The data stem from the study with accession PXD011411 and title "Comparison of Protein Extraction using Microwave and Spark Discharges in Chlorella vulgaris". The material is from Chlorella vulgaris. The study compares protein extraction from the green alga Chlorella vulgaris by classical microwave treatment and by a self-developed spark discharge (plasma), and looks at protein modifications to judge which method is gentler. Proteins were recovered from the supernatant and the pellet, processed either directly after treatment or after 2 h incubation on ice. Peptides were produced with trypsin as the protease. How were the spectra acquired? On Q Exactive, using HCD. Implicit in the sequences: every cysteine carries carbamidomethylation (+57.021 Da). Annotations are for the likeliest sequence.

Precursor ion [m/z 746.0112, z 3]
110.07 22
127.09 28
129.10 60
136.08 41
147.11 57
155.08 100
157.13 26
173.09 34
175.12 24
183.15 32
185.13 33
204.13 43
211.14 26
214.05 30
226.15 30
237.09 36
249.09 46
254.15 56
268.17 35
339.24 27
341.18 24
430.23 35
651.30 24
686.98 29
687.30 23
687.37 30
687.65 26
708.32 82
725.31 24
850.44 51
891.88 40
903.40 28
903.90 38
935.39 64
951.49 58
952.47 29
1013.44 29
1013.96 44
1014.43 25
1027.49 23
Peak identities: 147.11: y1 +K; 204.13: y2 +G; 430.23: y4 +PE; 687.37: y6 +TR; 850.44: y7 +Y; 951.49: y8 +T; 891.88: y16(2+); 935.39: y17(2+) +S; 1013.44: y19(2+) +GV; 708.32: y20(3+) +P; 211.14: b2 +IP; 268.17: b3 +G; 903.90: b17(2+); 129.10: y1-H2O; 903.40: y17-CH4SO(2+); 183.15: a2; 254.15: int. PGV; 341.18: int. PGVS; 136.08: imm Y
Candidate: IPGVSGPDDEGNM[Oxidation]TYTRPEGK
ID confidence: 99%
Mods: oxidation on M13
Formula: C93H146N26O36S
Precursor error: +0.2 ppm
Share of listed intensity explained: 55%
Protein match: PsbP C-terminal domain-containing protein (D9Q98_005030, A0A9D4YWL4)
Neutral mass: 2235.012 Da